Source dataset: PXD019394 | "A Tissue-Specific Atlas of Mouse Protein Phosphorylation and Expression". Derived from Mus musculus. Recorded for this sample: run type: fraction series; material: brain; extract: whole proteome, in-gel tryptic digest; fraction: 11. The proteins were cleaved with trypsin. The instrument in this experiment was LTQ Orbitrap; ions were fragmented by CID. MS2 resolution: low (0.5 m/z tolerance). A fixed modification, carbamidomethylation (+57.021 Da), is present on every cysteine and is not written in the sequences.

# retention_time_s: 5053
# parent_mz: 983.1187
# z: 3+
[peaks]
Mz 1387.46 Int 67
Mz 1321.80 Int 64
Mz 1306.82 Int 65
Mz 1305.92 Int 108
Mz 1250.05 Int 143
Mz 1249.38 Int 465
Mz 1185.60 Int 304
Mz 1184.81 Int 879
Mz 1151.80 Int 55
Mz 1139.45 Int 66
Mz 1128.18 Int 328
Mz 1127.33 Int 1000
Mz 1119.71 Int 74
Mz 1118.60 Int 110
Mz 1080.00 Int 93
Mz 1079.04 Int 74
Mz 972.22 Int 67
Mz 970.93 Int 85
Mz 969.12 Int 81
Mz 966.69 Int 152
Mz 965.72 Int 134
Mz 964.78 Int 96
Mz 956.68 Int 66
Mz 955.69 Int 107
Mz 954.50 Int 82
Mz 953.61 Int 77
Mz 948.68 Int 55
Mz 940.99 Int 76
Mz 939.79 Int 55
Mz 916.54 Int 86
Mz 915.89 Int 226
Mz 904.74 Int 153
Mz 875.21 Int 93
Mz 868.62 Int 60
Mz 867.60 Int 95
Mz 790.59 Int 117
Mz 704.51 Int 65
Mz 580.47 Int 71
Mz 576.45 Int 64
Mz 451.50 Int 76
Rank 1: (pyro)-QLIIEDPYYGNDSDFEVVYQQCLR
ID confidence: 90%
Alternative assignments: none found
Modifications: cyclisation to pyroglutamate on the N-terminus
Chemical formula: C132H191N31O44S
Monoisotopic mass: 2946.3382 Da
Share of listed intensity explained: 58%
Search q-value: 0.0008
Protein's organism: Mus musculus
Observed mass: 2946.334 Da
Residues whose order the peaks leave open: Q1-I3, P7-Y8, G10-V17, Q21-L23
Fragment ions:
m/z 576.45: y4
m/z 704.51: y5
m/z 867.60: y6
m/z 966.69: y7
m/z 915.89: y15(2+)
m/z 1127.33: y18(2+)
m/z 1184.81: y19(2+)
m/z 1249.38: y20(2+)
m/z 1305.92: y21(2+)
m/z 451.50: b4
m/z 580.47: b5
m/z 955.69: b8
m/z 1387.46: b23(2+)
m/z 948.68: y7-18
m/z 1321.80: b22-18(2+)
m/z 956.68: b8 isotope